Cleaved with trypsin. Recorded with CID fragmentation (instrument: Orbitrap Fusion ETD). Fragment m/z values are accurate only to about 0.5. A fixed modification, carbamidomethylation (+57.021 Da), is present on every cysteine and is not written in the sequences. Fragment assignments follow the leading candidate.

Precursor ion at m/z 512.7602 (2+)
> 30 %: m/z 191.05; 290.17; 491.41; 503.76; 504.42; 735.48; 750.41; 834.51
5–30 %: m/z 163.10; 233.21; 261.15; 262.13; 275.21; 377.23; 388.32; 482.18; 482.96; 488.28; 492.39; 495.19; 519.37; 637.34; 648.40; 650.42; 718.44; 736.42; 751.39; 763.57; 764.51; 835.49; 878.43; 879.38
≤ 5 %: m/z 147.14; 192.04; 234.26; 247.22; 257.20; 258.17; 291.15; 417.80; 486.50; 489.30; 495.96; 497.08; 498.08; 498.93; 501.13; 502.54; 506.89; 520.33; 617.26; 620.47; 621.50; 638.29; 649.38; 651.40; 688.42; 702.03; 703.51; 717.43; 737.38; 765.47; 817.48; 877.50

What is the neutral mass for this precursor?
1023.506 Da, calculated as (m/z − 1.00728) × 2.

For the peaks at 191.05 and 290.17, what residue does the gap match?
The observed gap, 99.12, agrees with the residue mass of valine (V), 99.07.

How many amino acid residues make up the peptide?
Its length is 8 residues.

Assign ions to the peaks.
147.14: y1; 163.10: a1; 191.05: b1; 257.20: y2-H2O; 258.17: y2-NH3; 275.21: y2; 290.17: b2; 377.23: b3; 388.32: y3; 417.80: y7++; 488.28: b4-H2O; 489.30: b4-H2O isotope; 503.76: p-H2O++; 519.37: y4; 520.33: y4 isotope; 637.34: b5; 638.29: b5 isotope; 648.40: y5; 649.38: y5 isotope; 717.43: y6-H2O; 718.44: y6-NH3; 735.48: y6; 736.42: y6 isotope; 750.41: b6; 751.39: b6 isotope; 817.48: y7-NH3; 834.51: y7; 835.49: y7 isotope; 878.43: b7; 879.38: b7 isotope

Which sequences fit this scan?
1. [+43.0058]-FVSEMLQK (90%)

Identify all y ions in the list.
y1, y2, y3, y4, y5, y6 and y7.

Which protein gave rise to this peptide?
Guanine deaminase (Gda, Q9R111), residues 194 to 201 (not unique: other genes encoding it, 1).